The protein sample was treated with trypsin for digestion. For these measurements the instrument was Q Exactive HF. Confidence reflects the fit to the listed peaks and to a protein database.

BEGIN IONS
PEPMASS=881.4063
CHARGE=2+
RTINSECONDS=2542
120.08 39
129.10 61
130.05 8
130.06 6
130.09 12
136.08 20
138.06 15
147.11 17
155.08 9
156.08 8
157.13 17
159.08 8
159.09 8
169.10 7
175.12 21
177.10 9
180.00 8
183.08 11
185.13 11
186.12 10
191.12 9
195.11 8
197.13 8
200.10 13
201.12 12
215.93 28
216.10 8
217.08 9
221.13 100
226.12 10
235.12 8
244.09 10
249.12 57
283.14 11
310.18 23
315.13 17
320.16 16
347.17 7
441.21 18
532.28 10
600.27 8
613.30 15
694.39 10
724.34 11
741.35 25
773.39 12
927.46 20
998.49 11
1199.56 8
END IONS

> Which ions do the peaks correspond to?
147.11 → y1
310.18 → y2
441.21 → y3
613.30 → y5
741.35 → y6
927.46 → y8
998.49 → y9
1199.56 → y11
249.12 → b2
320.16 → b3
129.10 → y1-H2O
130.09 → y1-NH3
724.34 → y6-NH3
221.13 → a2
200.10 → int. AQ
216.10 → int. QD-CO
244.09 → int. QD
315.13 → int. AQD
347.17 → int. FAQ
120.08 → immonium F
136.08 → immonium Y

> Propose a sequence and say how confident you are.
TFAQDNSASVQATMYK
How sure: confident

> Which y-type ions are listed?
y1, y2, y3, y5, y6, y8, y9 and y11.

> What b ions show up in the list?
b2 and b3.